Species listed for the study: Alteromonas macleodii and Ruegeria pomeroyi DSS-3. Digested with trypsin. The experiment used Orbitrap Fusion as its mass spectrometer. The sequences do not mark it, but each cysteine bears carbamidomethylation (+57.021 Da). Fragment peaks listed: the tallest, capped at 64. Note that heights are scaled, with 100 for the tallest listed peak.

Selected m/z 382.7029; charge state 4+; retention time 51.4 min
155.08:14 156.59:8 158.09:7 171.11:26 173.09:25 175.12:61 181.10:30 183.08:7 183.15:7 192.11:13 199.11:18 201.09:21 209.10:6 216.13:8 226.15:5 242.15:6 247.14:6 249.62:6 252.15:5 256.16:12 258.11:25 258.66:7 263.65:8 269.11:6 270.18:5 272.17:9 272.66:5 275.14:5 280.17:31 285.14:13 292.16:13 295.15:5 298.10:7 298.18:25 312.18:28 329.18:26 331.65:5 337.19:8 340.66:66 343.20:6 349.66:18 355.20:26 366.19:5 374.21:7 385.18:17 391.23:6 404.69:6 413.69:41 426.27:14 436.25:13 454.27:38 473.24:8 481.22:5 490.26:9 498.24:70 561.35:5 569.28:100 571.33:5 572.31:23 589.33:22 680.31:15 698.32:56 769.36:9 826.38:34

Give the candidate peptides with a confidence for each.
YKPTVIGAEADAHR
Chance of being right: 99%

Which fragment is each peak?
175.12 → y1
312.18 → y2
156.59 → y2(2+)
192.11 → y3(2+)
498.24 → y4
249.62 → y4(2+)
569.28 → y5
285.14 → y5(2+)
698.32 → y6
349.66 → y6(2+)
769.36 → y7
385.18 → y7(2+)
826.38 → y8
413.69 → y8(2+)
292.16 → b2
490.26 → b4
589.33 → b5
158.09 → y1-17
295.15 → y2-17
366.19 → y3-17
481.22 → y4-17
680.31 → y6-18
340.66 → y6-18(2+)
404.69 → y8-18(2+)
275.14 → b2-17
473.24 → b4-17
571.33 → b5-18
572.31 → b5-17
343.20 → b6-17(2+)
171.11 → int(IG)
173.09 → int(AE-28)
181.10 → int(PT-18)
183.08 → int(AE-18)
199.11 → int(PT)
201.09 → int(AE)
209.10 → int(AH)
226.15 → int(KP)
242.15 → int(IGA)
258.11 → int(GAE)
270.18 → int(VIG)
280.17 → int(PTV-18)
298.18 → int(PTV)
426.27 → int(KPTV)

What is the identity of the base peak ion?
The ion at m/z 569.28 is y5, corresponding to the last 5 residues (ADAHR), charge 1+.

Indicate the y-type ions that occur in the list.
y1, y2, y3, y4, y5, y6, y7 and y8.